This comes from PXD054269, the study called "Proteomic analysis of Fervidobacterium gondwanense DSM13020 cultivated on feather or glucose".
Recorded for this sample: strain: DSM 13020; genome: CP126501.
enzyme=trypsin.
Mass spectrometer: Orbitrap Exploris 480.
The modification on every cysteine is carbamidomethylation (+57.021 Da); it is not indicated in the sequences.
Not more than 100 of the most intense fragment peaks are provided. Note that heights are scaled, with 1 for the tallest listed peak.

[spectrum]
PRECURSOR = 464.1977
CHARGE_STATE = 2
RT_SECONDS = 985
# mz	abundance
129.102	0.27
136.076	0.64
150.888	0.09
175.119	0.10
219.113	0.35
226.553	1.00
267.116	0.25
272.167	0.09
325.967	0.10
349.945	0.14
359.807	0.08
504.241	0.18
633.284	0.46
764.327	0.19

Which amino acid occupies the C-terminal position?
R, arginine.

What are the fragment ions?
- Imm-Y, 136.076
- y5+, 633.284
- a2+, 267.116
- y6+, 764.327
- y4+, 504.241
- y1+, 175.119

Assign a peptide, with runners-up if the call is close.
YMEEEAR (near certain)

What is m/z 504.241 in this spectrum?
The peak at m/z 504.241 is the ion y4+, which here means the last 4 residues (EEAR), charge 1+.